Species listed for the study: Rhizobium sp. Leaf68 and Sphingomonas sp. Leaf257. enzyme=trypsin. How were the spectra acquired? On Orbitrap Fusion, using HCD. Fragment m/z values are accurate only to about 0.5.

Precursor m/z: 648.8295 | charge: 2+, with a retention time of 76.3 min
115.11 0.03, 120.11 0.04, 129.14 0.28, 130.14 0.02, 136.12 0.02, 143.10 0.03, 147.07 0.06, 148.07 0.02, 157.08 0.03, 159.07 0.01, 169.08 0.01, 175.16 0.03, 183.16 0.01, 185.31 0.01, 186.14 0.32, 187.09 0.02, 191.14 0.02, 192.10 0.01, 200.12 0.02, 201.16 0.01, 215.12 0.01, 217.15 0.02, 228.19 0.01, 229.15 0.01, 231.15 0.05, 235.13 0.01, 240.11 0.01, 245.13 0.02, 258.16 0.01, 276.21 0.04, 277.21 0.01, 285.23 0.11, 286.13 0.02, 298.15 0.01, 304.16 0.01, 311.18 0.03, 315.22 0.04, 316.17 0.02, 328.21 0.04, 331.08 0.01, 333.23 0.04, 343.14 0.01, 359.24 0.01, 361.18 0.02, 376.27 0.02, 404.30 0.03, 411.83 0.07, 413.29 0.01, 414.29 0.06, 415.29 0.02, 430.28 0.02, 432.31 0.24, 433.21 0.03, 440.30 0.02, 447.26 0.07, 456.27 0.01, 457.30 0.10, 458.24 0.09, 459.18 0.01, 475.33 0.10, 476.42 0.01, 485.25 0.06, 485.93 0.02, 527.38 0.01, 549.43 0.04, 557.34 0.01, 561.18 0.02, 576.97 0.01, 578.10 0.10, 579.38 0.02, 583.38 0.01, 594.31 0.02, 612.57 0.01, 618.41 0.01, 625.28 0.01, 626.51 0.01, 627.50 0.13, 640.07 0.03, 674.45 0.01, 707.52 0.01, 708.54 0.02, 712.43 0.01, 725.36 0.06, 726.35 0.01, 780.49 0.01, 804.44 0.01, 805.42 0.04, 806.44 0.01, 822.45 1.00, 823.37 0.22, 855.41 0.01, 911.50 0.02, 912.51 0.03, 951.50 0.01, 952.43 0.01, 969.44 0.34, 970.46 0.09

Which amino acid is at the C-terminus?
The residue is arginine (R).

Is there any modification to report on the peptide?
Yes (carbamylation on the N-terminus).

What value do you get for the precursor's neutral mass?
M = (m/z − 1.00728) × 2 = 1295.644 Da.

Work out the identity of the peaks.
- y1 +R, 175.16
- y6, 725.36
- y7 +P, 822.45
- y7++, 411.83
- y8 +F, 969.44
- y8++, 485.25
- y9++ +K, 549.43
- b1 +(carb)-V, 143.10
- b2 +G, 200.12
- b3 +K, 328.21
- b4 +F, 475.33
- y1-H2O, 157.08
- y2-NH3, 245.13
- y5-NH3, 561.18
- y7-NH3, 805.42
- b3-NH3, 311.18
- b4-H2O, 457.30
- a1, 115.11
- y10++ or y5, 578.10
- imm F, 120.11
- b4 iso1, 476.42
- y6 iso1, 726.35
- y7-NH3 iso1, 806.44
- y7 iso1, 823.37
- y8 iso1, 970.46

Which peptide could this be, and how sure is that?
(carb)-VGKFPFMANSR (0.90)